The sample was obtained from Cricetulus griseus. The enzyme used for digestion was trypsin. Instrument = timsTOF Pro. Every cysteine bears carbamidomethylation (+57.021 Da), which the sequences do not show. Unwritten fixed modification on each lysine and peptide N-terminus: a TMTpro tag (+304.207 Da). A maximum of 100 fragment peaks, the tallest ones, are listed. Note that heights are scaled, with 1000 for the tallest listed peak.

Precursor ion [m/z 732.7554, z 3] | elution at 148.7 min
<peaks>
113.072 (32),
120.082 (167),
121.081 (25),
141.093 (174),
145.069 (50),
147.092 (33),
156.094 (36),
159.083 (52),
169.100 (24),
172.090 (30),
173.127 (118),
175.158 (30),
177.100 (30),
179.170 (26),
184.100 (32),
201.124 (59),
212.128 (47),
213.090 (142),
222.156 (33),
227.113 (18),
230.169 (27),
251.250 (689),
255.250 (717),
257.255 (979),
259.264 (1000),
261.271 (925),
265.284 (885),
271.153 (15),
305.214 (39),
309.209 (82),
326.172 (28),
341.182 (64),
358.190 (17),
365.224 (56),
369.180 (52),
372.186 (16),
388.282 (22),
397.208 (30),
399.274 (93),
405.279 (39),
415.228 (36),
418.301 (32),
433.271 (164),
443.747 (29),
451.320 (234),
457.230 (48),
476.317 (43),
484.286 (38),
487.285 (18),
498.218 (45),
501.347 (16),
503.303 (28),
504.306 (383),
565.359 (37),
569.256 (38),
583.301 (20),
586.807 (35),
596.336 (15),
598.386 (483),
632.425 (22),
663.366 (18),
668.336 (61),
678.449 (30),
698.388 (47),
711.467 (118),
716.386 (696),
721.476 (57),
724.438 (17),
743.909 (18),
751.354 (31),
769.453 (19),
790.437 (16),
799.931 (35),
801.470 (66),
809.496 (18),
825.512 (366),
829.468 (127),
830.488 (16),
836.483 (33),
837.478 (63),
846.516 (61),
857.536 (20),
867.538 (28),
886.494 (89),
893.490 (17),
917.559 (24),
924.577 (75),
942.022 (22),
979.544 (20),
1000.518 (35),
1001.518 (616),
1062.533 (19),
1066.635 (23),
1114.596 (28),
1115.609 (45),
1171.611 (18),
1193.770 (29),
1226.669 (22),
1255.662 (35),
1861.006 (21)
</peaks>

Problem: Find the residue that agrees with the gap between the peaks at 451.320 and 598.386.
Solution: Observed difference: 147.066. Matching residue: phenylalanine (F). Residue mass: 147.068.

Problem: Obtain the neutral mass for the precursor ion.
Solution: By the relation M = (m/z − 1.00728) × 3, M is 2195.244 Da.

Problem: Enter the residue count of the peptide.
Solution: Its length is 15 residues.

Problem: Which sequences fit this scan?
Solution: QAPDIGDLGTVNLFK (confident, 99%)

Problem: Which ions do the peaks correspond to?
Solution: y(1) 451.320; y(2) 598.386; y(3) 711.467; y(4) 825.512; y(5) 924.577; b(1) 433.271; b(2) 504.306; b(4) 716.386; b(5) 829.468; b(6) 886.494; b(7) 1001.518; b(8) 1114.596; b(9) 1171.611; b(2)-NH3 487.285; a(1) 405.279; a(2) 476.317; a(5) 801.470; internal PDI 326.172; internal GTVN 372.186; internal APDI 397.208; internal PDIGD 498.218; imm. F 120.082; cleaved tag 305.214